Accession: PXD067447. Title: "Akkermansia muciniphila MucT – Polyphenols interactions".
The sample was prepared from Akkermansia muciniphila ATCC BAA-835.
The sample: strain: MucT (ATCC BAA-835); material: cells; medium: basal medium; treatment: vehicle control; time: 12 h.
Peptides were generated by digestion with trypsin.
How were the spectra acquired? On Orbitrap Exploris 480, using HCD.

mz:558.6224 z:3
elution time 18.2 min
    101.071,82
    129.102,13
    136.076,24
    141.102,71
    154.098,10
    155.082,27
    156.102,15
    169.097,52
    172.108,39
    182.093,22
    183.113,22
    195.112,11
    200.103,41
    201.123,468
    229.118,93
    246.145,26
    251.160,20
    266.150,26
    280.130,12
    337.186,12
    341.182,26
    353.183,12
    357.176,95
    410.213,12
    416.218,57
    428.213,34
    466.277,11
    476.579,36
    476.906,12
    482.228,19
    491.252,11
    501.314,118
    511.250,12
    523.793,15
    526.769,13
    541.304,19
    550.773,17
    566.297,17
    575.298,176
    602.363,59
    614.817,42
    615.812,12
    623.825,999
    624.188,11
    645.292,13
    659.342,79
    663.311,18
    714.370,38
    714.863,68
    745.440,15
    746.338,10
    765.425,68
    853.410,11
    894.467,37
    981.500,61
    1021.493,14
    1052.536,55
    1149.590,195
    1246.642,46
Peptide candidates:
- DIQAPPASEYTPTRK (0.99)
Formula: C73H116N20O25
Theoretical neutral mass: 1672.8420 Da
Share of listed intensity explained: 87%
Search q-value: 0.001
Protein match: Exosortase system-associated protein, TIGR04073 family (Amuc_0794, B2UQ93)
Position in protein: 21-35
Neutral mass: 1672.845 Da
Order not fixed by the main ion series: D1-I2, P12-K15
Explained peaks:
m/z 101.071: imm Q
m/z 129.102: y1-H2O
m/z 136.076: imm Y
m/z 141.102: int AP-CO
m/z 169.097: int AP
m/z 172.108: int QA-CO
m/z 195.112: int PP
m/z 200.103: int QA
m/z 201.123: a2
m/z 229.118: b2
m/z 251.160: y4²⁺
m/z 266.150: int APP
m/z 337.186: int APPA
m/z 353.183: int PPAS
m/z 357.176: b3
m/z 428.213: b4
m/z 491.252: y8²⁺
m/z 501.314: y4
m/z 526.769: y9²⁺
m/z 566.297: y10-H2O²⁺
m/z 575.298: y10²⁺
m/z 602.363: y5
m/z 614.817: y11-H2O²⁺
m/z 623.825: y11²⁺
m/z 645.292: int PPASEY
m/z 659.342: y12²⁺
m/z 714.370: y13-H2O²⁺
m/z 714.863: y13-NH3²⁺
m/z 765.425: y6
m/z 894.467: y7
m/z 981.500: y8
m/z 1052.536: y9
m/z 1149.590: y10
m/z 1246.642: y11